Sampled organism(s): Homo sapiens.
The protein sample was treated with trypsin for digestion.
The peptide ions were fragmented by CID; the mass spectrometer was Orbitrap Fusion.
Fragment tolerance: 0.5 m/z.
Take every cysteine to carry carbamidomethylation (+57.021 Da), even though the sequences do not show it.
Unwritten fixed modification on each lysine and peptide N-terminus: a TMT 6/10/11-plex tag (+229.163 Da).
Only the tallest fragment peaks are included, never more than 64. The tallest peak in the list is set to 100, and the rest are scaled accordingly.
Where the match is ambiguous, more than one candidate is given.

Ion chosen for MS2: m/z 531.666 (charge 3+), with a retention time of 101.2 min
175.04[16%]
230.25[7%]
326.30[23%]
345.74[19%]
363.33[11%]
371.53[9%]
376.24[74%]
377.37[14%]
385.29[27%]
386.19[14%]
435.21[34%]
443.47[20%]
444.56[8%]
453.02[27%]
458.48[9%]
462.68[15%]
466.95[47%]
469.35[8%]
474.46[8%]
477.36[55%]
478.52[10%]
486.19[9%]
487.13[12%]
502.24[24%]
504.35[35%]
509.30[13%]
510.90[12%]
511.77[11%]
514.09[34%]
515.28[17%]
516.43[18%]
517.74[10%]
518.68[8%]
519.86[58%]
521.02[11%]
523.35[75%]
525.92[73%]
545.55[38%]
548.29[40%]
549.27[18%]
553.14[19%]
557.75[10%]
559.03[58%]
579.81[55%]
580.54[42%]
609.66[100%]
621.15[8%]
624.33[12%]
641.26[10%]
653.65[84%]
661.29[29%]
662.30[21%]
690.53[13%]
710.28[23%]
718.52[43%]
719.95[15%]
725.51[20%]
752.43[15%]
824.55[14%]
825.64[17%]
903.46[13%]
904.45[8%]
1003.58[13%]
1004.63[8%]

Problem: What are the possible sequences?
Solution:
1. RALAQYLLFLR - confident, 99%

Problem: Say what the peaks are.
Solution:
mz,ion
175.04,y(1)
435.21,y(3)
548.29,y(4)
661.29,y(5)
824.55,y(6)
641.26,b(4)
385.29,b(5) 2+
466.95,b(6) 2+
523.35,b(7) 2+
579.81,b(8) 2+
653.65,b(9) 2+
710.28,b(10) 2+
624.33,b(4)-NH3
376.24,b(5)-H2O 2+
525.92,prec-H2O 3+
549.27,y(4) isotope